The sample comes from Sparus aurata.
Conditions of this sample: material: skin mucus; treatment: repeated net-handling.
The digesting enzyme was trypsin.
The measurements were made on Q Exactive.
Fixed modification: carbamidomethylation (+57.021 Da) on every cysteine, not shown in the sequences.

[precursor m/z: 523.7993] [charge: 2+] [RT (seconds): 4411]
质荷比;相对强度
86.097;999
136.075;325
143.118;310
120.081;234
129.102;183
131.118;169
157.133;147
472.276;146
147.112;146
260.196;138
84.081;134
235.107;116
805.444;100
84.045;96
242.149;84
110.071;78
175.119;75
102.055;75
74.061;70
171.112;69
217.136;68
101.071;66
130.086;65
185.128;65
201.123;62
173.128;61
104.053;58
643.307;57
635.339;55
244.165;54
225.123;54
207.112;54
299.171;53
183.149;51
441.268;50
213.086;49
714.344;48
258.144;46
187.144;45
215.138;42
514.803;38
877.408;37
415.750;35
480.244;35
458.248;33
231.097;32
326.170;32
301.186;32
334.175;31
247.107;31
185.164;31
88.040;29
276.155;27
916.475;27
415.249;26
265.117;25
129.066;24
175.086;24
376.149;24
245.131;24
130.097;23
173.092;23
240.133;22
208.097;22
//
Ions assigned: 147.112: y1; 260.196: y2; 472.276: y4; 635.339: y5; 805.444: y7; 242.149: b2; 299.171: b3; 129.102: y1-H2O; 130.086: y1-NH3; 916.475: y8-NH3; 458.248: y8-H2O^2; 225.123: b2-NH3; 143.118: int GI-CO; 171.112: int GI; 213.086: int PD; 326.170: int PDL; 334.175: int GIY; 376.149: int YPD; 84.045: immonium Q-NH3; 84.081: immonium K-NH3; 86.097: immonium L/I; 88.040: immonium D; 101.071: immonium Q; 136.075: immonium Y
Top hit: LQGIYPDLK, confident, 99%
PTMs: none | Chemical formula: C49H79N11O14 | Matched intensity: 59% | Bond coverage: 6 of 8 | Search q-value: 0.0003 | Species: Sparus aurata | Precursor neutral mass: 1045.584 Da | Order not shown by the fragments: L1-Q2, P6-D7